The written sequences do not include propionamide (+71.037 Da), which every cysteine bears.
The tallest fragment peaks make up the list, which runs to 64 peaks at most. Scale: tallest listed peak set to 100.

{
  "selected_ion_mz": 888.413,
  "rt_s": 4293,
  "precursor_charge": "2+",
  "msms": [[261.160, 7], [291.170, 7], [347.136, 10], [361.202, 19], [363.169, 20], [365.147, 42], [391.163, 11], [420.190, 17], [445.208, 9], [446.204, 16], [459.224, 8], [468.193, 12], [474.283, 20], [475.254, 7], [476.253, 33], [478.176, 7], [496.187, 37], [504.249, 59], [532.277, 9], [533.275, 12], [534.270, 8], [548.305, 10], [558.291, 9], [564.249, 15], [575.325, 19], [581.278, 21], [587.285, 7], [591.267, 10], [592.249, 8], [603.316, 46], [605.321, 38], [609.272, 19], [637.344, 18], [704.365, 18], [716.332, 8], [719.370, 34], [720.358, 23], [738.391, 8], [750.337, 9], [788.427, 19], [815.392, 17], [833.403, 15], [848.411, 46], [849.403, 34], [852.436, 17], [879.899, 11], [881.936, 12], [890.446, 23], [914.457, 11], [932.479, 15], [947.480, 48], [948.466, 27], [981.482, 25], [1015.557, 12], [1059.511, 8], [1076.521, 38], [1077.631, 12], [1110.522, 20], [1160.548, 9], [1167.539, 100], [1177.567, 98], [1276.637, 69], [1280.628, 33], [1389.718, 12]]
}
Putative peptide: YSNMLGEENTYLWR
Certainty: 0.99
Chemical formula: C79H114N20O25S | Theoretical neutral mass: 1774.7985 Da | Intensity explained: 32% | From protein: Solute carrier family 25 member 3 (SLC25A3, Q00325) | Protein positions: 148-161 | Protein's organism: Homo sapiens | Observed mass: 1774.811 Da | Specificity: one end was not made by the enzyme
Matched peaks: 361.20 is y_2; 474.28 is y_3; 637.34 is y_4; 738.39 is y_5; 852.44 is y_6; 981.48 is y_7; 1110.52 is y_8; 1167.54 is y_9; 1280.63 is y_10; 365.15 is b_3; 496.19 is b_4; 609.27 is b_5; 347.14 is b_3-H2O; 478.18 is b_4-H2O; 591.27 is b_5-H2O; 592.25 is b_5-NH3; 468.19 is a_4; 581.28 is a_5; 879.90 is parent-NH3 2+; 446.20 is internal SNML

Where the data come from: The sample was obtained from Homo sapiens. Sample conditions: material: cerebral cortex; clinical group: Alzheimer disease; extract: sarkosyl-insoluble fraction. Cleaved with trypsin. Recorded on timsTOF Pro.